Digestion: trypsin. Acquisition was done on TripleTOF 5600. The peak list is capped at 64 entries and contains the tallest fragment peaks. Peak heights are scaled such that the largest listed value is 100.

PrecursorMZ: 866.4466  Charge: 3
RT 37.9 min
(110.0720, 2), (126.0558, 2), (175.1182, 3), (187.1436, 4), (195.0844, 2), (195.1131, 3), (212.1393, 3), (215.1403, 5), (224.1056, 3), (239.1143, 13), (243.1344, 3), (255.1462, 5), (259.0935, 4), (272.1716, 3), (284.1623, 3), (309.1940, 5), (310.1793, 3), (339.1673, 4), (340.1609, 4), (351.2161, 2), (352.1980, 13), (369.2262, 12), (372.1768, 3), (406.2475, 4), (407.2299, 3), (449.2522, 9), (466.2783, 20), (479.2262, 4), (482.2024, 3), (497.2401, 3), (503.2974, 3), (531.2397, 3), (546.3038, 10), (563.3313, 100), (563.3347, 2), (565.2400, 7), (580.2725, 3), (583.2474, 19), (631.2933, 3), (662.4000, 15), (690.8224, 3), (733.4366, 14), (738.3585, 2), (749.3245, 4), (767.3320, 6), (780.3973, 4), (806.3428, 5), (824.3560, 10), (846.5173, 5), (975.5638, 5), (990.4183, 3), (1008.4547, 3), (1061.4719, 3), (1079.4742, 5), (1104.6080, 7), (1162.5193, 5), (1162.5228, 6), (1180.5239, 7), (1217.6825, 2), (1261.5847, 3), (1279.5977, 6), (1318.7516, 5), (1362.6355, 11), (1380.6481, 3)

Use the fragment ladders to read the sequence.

The neutral mass calculated from the precursor m/z 866.4466 and charge 3+ is 2596.318 Da.

Start at 19.018 (water plus a proton) and follow the y series from the C-terminus:
y1 175.1182: +156.1004 = R
y2 272.1716: +97.0534 = P
y3 369.2262: +97.0546 = P
y4 466.2783: +97.0521 = P
y5 563.3313: +97.0530 = P
y6 662.4000: +99.0687 = V
y7 733.4366: +71.0366 = A
y8 846.5173: +113.0807 = L/I
y9 975.5638: +129.0465 = E
y10 1104.6080: +129.0442 = E
y11 1217.6825: +113.0745 = L/I
Remainder from the last y ion to MH+: 1379.64 = a gap of unknown composition

The b ladder begins at 1.007 (a proton) and is read from the N-terminus:
b2 239.1143: +238.1070 = possibly H + T (order not shown)
b3 340.1609: +101.0466 = T
b? 583.2474: +243.0865 = possibly D + Q, or E + N, or G + W (order not shown)
b? 767.3320: +184.0846 = possibly P + S (order not shown)
b? 824.3560: +57.0240 = G
b? 1079.4742: +255.1182 = a gap of unknown composition
b? 1180.5239: +101.0497 = T
b? 1279.5977: +99.0738 = V
b? 1380.6481: +101.0504 = T

Partial sequence: {238.1070}T{243.0865}{184.0846}G{255.1182}TVTLEELAVPPPPR. Any L could be I.

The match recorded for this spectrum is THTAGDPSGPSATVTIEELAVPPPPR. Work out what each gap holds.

Gap 238.1070 -> TH (238.107)
Gap 243.0865 -> AGD (243.086)
Gap 184.0846 -> PS (184.085)
Gap 255.1182 -> PSA (255.122)
Its calculated mass is 2596.313 Da, and the precursor gives 2596.318.

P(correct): 99%
Assignments: 563.3313 y5; 466.2783 y4; 583.2474 b6; 662.4000 y6; 733.4366 y7; 239.1143 b2; 352.1980 y3-NH3; 369.2262 y3; 1362.6355 b15-H2O; 824.3560 b9; 546.3038 y5-NH3; 449.2522 y4-NH3; 565.2400 b6-H2O; 1180.5239 b13; 1104.6080 y10; 1279.5977 b14; 767.3320 b8; 1079.4742 b12; 846.5173 y8; 255.1462 y2-NH3; 1318.7516 y12; 215.1403 internal TI; 975.5638 y9; 1162.5193 b13-H2O; 806.3428 b9-H2O; 749.3245 b8-H2O; 340.1609 b3; 187.1436 internal TI-CO; 259.0935 internal EE; 339.1673 internal PSGP; 631.2933 b14-H2O++; 243.1344 internal IE; 531.2397 b12-H2O++; 1380.6481 b15; 372.1768 internal IEE; 195.1131 internal PP; 1061.4719 b12-H2O; 1261.5847 b14-H2O; 272.1716 y2; 497.2401 internal PSGPSA; 175.1182 y1; 990.4183 b11-H2O; 690.8224 b15++; 110.0720 imm. H; 1217.6825 y11; 738.3585 b16-H2O++; 351.2161 y3-H2O